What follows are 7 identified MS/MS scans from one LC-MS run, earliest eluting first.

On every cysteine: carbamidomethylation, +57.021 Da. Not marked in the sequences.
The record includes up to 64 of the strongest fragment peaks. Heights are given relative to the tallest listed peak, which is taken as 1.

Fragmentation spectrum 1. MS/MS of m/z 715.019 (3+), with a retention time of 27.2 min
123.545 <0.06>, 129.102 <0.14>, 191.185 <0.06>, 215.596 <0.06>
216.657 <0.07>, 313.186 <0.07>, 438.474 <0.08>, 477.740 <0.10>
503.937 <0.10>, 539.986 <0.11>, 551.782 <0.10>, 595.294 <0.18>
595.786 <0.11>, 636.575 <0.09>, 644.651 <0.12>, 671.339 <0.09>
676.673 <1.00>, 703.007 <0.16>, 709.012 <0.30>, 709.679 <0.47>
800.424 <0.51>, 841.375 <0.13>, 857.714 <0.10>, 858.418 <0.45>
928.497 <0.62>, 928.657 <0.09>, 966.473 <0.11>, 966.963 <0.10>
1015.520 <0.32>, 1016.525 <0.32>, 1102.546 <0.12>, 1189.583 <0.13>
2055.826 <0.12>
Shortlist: {"DPSKNQGGGLSSSGAGEGQGPKK": "very likely"}
Cleavages seen: 8 of 22
Interpreted peaks: 676.673: y22(3+) | 928.497: y10 | 800.424: y8 | 858.418: y19(2+) | 1016.525: y11 isotope | 1015.520: y11 | 709.012: precursor-18(3+) | 595.294: y13(2+) | 129.102: y1-18 | 841.375: b9 | 1189.583: y13 | 1102.546: y12 | 551.782: y12(2+) | 477.740: b10(2+) | 671.339: y15-18(2+) | 313.186: PSK internal

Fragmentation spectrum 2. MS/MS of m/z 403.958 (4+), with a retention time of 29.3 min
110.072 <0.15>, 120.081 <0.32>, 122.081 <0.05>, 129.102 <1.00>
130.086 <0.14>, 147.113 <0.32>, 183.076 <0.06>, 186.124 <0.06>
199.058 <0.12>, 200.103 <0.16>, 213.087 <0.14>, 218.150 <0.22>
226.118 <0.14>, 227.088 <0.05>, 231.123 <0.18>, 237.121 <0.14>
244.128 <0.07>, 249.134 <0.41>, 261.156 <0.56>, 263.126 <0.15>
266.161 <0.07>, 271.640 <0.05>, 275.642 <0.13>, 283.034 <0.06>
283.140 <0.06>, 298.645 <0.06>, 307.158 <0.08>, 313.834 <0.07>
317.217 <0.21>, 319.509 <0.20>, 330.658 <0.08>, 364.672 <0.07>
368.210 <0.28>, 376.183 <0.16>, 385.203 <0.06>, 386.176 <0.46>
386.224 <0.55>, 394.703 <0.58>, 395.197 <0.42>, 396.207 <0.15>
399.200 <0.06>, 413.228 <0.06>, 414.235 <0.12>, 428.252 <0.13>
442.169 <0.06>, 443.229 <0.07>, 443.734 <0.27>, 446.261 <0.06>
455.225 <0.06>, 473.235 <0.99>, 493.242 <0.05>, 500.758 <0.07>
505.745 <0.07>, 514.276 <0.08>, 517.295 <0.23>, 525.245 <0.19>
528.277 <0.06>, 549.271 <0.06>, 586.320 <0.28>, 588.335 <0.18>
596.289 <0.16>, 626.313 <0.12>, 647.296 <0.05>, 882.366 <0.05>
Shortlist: {"KHFEANN[Deamidated]GKLPDNK": "very likely", "KHFEAN[Deamidated]NGKLPDNK": "long shot"}
Cleavages seen: 11 of 13
Interpreted peaks (first sequence): 129.102: y1-18 | 473.235: y4 | 261.156: y2 | 386.224: y7(2+) | 249.134: b2-17 | 120.081: immonium F | 147.113: y1 | 586.320: y5 | 443.734: y8(2+) | 525.245: b4-17 | 376.183: y3 | 596.289: b5-17 | 110.072: immonium H | 263.126: b4-17(2+) | 396.207: b3-17 | 237.121: y4(2+) | 213.087: PD internal | 130.086: y1-17 | 414.235: N[Deamidated]GKL internal | 307.158: b5(2+) | 244.128: y2-17 | 500.758: y9(2+) | 266.161: b2 | 186.124: GK internal | 413.228: b3 | 298.645: b5-17(2+) | 455.225: y4-18 | 271.640: b4(2+) | 882.366: b8-17

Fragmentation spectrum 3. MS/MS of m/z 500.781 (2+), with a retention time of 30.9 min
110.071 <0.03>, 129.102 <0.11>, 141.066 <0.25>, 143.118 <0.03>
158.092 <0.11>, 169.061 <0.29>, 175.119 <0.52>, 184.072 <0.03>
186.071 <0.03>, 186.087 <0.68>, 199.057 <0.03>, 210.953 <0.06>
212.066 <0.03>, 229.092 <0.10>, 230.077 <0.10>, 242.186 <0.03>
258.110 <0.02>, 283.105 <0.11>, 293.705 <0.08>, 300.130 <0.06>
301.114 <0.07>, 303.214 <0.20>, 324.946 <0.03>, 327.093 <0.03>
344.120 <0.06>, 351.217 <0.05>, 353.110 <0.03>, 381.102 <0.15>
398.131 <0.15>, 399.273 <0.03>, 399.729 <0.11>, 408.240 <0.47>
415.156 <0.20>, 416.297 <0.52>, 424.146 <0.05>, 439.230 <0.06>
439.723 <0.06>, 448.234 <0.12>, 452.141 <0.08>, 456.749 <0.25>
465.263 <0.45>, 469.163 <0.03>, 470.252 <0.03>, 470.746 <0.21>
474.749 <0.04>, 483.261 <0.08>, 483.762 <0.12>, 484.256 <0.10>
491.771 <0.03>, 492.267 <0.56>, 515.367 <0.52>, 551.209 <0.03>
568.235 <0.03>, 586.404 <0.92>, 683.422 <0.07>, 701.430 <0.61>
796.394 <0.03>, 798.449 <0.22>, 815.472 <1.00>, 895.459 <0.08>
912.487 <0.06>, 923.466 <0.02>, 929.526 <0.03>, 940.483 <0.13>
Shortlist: {"ANNDAVLKR": "near certain"}
Cleavages seen: 8 of 8
Interpreted peaks: 815.472: y7 | 586.404: y5 | 186.087: b2 | 701.430: y6 | 492.267: precursor-17(2+) | 175.119: y1 | 515.367: y4 | 416.297: y3 | 408.240: y7(2+) | 465.263: y8(2+) | 169.061: b2-17 | 456.749: y8-17(2+) | 798.449: y7-17 | 415.156: b4 | 303.214: y2 | 398.131: b4-17 | 158.092: a2 | 283.105: b3-17 | 399.729: y7-17(2+) | 230.077: ND internal | 229.092: NN internal | 293.705: y5(2+) | 683.422: y6-18 | 301.114: NDA internal | 912.487: y8-17 | 300.130: b3 | 344.120: NND internal | 351.217: y6(2+) | 568.235: b6-17 | 242.186: LK internal | 399.273: y3-17 | 491.771: precursor-18(2+) | 469.163: b5-17

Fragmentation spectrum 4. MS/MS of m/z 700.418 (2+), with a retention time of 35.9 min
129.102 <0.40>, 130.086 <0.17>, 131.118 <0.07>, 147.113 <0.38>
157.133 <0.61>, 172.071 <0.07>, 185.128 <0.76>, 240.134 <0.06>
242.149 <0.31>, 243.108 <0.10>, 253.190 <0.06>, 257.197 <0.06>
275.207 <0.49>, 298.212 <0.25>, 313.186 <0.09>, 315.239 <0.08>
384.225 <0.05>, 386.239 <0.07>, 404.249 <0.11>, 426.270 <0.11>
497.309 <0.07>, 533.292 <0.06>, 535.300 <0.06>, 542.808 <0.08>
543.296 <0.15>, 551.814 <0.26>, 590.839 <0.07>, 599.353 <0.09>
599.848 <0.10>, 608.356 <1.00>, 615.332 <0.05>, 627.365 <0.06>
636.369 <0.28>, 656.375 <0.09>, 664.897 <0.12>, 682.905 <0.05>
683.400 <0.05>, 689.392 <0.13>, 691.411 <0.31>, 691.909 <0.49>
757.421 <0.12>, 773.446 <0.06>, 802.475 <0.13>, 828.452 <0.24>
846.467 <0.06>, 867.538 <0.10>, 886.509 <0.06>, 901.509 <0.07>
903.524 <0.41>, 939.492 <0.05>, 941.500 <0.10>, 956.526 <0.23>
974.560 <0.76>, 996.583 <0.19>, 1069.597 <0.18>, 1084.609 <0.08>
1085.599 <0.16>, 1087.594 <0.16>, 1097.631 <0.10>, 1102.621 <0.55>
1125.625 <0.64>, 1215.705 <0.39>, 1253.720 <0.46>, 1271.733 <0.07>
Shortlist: {"AILQATLREEKK": "near certain"}
Cleavages seen: 11 of 11
Interpreted peaks: 608.356: y10(2+) | 185.128: b2 | 974.560: y8 | 1125.625: b10 | 157.133: a2 | 1102.621: y9 | 275.207: y2 | 691.909: precursor-17(2+) | 1253.720: b11 | 903.524: y7 | 129.102: y1-18 | 1215.705: y10 | 147.113: y1 | 242.149: LQ internal | 691.411: precursor-18(2+) | 551.814: y9(2+) | 298.212: b3 | 996.583: b9 | 130.086: y1-17 | 1085.599: y9-17 | 543.296: y9-17(2+) | 802.475: y6 | 689.392: y5 | 664.897: y11(2+) | 404.249: y3 | 426.270: b4 | 599.848: y10-17(2+) | 1097.631: a10 | 867.538: b8 | 599.353: y10-18(2+) | 313.186: LQA internal | 1084.609: y9-18 | 542.808: y9-18(2+) | 497.309: b5 | 386.239: y3-18 | 257.197: y2-18 | 533.292: y4 | 627.365: b11(2+)

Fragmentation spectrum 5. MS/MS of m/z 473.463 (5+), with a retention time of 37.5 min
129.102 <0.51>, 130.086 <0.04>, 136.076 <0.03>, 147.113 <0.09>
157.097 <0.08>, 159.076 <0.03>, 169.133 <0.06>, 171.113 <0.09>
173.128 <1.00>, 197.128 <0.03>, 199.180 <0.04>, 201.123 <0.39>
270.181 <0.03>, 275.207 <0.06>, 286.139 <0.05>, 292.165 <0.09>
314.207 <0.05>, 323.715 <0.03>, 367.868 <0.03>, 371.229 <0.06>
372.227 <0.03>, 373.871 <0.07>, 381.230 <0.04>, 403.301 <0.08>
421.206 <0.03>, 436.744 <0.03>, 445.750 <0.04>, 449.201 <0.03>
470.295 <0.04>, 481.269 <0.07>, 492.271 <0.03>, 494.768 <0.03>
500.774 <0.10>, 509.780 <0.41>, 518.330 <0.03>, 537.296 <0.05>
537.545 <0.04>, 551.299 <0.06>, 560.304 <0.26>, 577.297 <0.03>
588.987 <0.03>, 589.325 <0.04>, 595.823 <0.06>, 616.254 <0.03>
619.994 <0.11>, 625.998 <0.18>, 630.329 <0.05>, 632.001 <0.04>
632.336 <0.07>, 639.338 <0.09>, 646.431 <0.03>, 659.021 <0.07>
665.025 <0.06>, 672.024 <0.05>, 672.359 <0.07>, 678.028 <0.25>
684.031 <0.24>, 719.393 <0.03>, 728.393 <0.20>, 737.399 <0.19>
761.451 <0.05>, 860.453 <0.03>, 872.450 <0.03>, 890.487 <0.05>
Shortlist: {"SLIGVEYKPVSATGAEDKDKKK": "near certain"}
Cleavages seen: 18 of 21
Interpreted peaks: 173.128: a2 | 129.102: y1-18 | 509.780: y9(2+) | 201.123: b2 | 560.304: y10(2+) | 684.031: y19(3+) | 728.393: b15-18(2+) | 737.399: b15(2+) | 500.774: y9-18(2+) | 147.113: y1 | 639.338: y12(2+) | 171.113: IG internal | 292.165: YK internal | 157.097: GV internal | 403.301: y3 | 373.871: y10(3+) | 481.269: y8(2+) | 632.336: y17(3+) isotope | 595.823: y11(2+) | 665.025: y18(3+) | 551.299: y10-18(2+) | 275.207: y2 | 371.229: b4 | 169.133: PV-28 internal | 286.139: GVE internal | 630.329: y12-18(2+) | 761.451: y6 | 314.207: b3 | 130.086: y1-17 | 632.001: y17(3+) | 445.750: b8(2+) | 589.325: y16(3+) isotope | 381.230: y6(2+) | 470.295: b5 | 436.744: b8-18(2+) | 518.330: y4 | 449.201: GVEY internal | 323.715: y5(2+) | 421.206: EYK internal | 136.076: immonium Y | 372.227: y6-18(2+) | 270.181: IGV internal | 588.987: y16(3+) | 159.076: SA internal | 197.128: PV internal

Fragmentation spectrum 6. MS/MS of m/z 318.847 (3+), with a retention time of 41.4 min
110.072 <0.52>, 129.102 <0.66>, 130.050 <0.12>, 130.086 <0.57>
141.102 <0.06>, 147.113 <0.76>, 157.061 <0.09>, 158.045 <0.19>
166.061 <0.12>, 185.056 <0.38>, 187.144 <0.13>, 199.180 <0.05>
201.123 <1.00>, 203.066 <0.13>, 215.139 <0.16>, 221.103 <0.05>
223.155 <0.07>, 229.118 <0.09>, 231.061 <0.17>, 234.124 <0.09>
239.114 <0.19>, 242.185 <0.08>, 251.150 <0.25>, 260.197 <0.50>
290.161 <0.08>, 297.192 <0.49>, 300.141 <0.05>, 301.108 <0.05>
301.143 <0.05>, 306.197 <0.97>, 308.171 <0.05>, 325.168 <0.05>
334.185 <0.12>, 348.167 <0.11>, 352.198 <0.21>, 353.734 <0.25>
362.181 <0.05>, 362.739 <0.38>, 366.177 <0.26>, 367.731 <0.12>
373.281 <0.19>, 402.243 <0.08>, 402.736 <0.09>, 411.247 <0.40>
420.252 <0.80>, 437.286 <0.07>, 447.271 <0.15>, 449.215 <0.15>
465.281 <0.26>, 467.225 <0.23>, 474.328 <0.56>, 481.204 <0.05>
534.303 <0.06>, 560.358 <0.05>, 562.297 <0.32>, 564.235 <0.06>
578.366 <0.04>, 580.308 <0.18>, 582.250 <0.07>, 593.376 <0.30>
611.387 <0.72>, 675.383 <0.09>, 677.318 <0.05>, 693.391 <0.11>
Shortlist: {"N[Deamidated]DIHTLLK": "near certain"}
Cleavages seen: 7 of 7
Interpreted peaks: 201.123: DI-28 internal | 306.197: y5(2+) | 420.252: y7(2+) | 147.113: y1 | 611.387: y5 | 129.102: y1-18 | 130.086: y1-17 | 474.328: y4 | 110.072: immonium H | 260.197: y2 | 297.192: y5-18(2+) | 411.247: y7-18(2+) | 362.739: y6(2+) | 593.376: y5-18 | 366.177: DIH internal | 465.281: IHTL internal | 353.734: y6-18(2+) | 251.150: IH internal | 467.225: DIHT internal | 352.198: IHT internal | 239.114: HT internal | 373.281: y3 | 231.061: b2 | 215.139: TL internal | 203.066: a2 | 187.144: y3(2+) | 334.185: IHT-18 internal | 348.167: b6(2+) | 229.118: DI internal | 242.185: y2-18 | 223.155: IH-28 internal | 582.250: b5 | 564.235: b5-18 | 677.318: b6-18 | 481.204: b4 | 221.103: HT-18 internal

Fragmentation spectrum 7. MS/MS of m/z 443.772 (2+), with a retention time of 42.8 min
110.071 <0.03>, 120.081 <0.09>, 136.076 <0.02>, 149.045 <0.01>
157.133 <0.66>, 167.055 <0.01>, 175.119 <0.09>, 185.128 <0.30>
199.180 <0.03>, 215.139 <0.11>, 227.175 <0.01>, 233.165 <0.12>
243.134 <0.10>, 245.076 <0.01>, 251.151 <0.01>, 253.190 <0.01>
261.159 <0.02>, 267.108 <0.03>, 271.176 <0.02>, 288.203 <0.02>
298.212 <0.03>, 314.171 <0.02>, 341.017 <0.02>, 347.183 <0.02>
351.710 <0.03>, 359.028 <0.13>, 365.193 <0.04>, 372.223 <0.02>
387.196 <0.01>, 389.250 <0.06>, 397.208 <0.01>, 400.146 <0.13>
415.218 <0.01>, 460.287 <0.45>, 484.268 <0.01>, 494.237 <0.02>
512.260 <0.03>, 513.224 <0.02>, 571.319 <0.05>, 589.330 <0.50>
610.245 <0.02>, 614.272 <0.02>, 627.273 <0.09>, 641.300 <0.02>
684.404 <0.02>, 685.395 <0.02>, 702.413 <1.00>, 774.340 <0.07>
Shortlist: {"AILQ[Deamidated]ATLR": "near certain"}
Cleavages seen: 6 of 7
Interpreted peaks: 702.413: y6 | 157.133: a2 | 589.330: y5 | 460.287: y4 | 185.128: b2 | 215.139: TL internal | 243.134: LQ[Deamidated] internal | 175.119: y1 | 389.250: y3 | 571.319: y5-18 | 298.212: b3 | 199.180: IL-28 internal | 351.710: y6(2+) | 271.176: y2-17 | 314.171: LQ[Deamidated]A internal | 684.404: y6-18 | 288.203: y2 | 372.223: y3-17 | 227.175: IL internal | 415.218: LQ[Deamidated]AT internal

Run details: Sample from Homo sapiens. Peptides were generated by digestion with trypsin. Dissociation method: HCD.